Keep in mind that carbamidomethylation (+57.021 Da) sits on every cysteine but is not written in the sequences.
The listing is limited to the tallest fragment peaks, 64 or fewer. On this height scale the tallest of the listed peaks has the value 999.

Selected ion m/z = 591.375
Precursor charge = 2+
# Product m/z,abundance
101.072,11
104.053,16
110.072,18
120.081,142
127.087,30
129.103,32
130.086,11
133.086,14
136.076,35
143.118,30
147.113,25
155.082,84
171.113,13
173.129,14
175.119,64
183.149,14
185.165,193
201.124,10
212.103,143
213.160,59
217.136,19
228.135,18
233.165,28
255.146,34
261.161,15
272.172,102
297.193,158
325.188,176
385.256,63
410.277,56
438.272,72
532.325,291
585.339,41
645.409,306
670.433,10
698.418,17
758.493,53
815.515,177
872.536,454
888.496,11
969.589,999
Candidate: VLPGGLLFLPR
Chance of being right: 99%
Chemical formula: C58H96N14O12
Calculated monoisotopic mass: 1180.7332 Da
Cleavages seen: 9 of 10
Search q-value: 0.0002
From protein: Leucine-rich repeat protein (Tb08.10J17.530, Q580Z9)
Residues: 126-136
Species: Trypanosoma brucei
Measured neutral mass: 1180.735 Da
Residues whose order the peaks leave open: V1-L2
Marked peaks: 120.081: imm. F | 127.087: internal-PG-CO | 143.118: internal-GL-CO | 155.082: internal-PG | 171.113: internal-GL | 175.119: y1+ | 185.165: a2+ | 212.103: internal-PGG | 213.160: b2+ | 228.135: internal-GGL | 233.165: internal-LF-CO | 255.146: y2-NH3+ | 261.161: internal-LF | 272.172: y2+ | 325.188: internal-LPGG | 385.256: y3+ | 438.272: internal-PGGLL | 532.325: y4+ | 585.339: internal-PGGLLF | 645.409: y5+ | 758.493: y6+ | 815.515: y7+ | 872.536: y8+ | 969.589: y9+

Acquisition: Species sampled: Trypanosoma brucei. The sample: material: cells; time: bloodstream form. Protease: trypsin. Analysis was carried out on Q Exactive. Note that fragments of known charge are reported as if singly charged.